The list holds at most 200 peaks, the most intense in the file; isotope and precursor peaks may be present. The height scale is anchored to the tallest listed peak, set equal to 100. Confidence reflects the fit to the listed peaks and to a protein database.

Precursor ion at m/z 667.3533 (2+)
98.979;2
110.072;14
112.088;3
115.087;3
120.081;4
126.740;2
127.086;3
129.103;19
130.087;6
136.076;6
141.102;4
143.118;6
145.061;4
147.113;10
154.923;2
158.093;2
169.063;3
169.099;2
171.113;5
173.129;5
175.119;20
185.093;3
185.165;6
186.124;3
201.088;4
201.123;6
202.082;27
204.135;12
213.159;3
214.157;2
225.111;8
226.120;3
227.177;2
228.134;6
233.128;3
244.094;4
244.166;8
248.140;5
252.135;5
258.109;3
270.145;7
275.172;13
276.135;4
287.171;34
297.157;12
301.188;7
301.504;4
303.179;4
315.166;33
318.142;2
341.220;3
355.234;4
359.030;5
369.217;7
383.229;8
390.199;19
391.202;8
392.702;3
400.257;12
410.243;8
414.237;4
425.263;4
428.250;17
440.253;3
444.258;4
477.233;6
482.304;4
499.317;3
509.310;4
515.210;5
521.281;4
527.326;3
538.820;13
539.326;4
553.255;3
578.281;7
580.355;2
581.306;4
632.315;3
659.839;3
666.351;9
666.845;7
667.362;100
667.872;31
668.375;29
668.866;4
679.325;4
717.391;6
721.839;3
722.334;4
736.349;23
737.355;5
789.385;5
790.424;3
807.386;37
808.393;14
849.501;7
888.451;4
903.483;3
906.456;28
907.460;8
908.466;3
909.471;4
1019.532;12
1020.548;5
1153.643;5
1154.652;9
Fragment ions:
* 807.386 = y(9)
* 287.171 = a(4)
* 315.166 = b(4)
* 906.456 = y(10)
* 202.082 = b(3)
* 736.349 = y(8)
* 129.103 = y(1)-H2O
* 390.199 = y(4)
* 428.250 = b(5)
* 808.393 = y(9) iso1
* 275.172 = y(3)
* 1019.532 = y(11)
* 400.257 = a(5)
* 297.157 = b(4)-H2O
* 204.135 = y(2)
* 147.113 = y(1)
* 391.202 = y(4) iso1
* 410.243 = b(5)-H2O
* 907.460 = y(10) iso1
* 578.281 = y(6)
* 477.233 = y(5)
* 130.087 = y(1)-NH3
* 228.134 = GGL internal
* 143.118 = GL-CO internal
* 185.165 = LV-CO internal
* 737.355 = y(8) iso1
* 171.113 = GL internal
* 145.061 = b(2)
* 679.325 = y(7)
* 244.094 = DAG internal
* 509.310 = b(6)-H2O
* 888.451 = y(10)-H2O
* 186.124 = y(2)-H2O
* 341.220 = GGLL internal
* 908.466 = y(10) iso2
* 527.326 = b(6)
* 213.159 = LV internal
* 227.177 = LL internal
Top hit: SGGLLVAGTTSDAGK
Probability: 0.99
Formula: C55H96N16O22 | Precursor mass error: +2.7 ppm | Matched intensity: 47% | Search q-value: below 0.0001 | Order not shown by the fragments: S1-G2

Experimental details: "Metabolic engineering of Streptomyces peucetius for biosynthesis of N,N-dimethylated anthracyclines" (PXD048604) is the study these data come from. Sample species: Streptomyces peucetius subsp. caesius. Proteolytic enzyme: trypsin. Note that the data were acquired on Q Exactive HF with HCD fragmentation.